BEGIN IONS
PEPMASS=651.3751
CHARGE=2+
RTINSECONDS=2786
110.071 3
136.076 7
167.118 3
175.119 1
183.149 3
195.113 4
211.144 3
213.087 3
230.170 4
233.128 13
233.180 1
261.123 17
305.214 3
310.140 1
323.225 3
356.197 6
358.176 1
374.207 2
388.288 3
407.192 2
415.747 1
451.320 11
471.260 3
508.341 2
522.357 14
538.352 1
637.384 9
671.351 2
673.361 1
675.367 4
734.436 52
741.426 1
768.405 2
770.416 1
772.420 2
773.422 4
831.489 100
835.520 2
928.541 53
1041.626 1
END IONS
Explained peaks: imm(Y) at 136.08, PP-CO internal at 167.12, PI-CO internal at 183.15, PP internal at 195.11, PI internal at 211.14, PD internal at 213.09, a2 at 233.13, b2 at 261.12, whole tag at 305.21, PPD internal at 310.14, b3-H2O at 356.20, b3 at 374.21, PPPD internal at 407.19, y1 at 451.32, b4 at 471.26, y2 at 522.36, y3 at 637.38, y4 at 734.44, y5 at 831.49, y6 at 928.54, y7 at 1041.63
Interpretation: YPIPPPDAK(tmtpro)
Chance of being right: 0.99
Alternatives: none in contention
Modifications: a TMTpro tag on K9
Formula: C56[13C]7H97N11[15N]2O16
Precursor error: +0.4 ppm
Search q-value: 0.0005

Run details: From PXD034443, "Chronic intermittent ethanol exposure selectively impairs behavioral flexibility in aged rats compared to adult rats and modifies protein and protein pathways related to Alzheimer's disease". Origin (species): Rattus norvegicus. Sample details: material: hippocampus; time: young adult (8 weeks old at start); tmt mix: ethanol gavage and water gavage rats; fraction: 18. Cleaved with trypsin. The measurements were made on Q Exactive HF.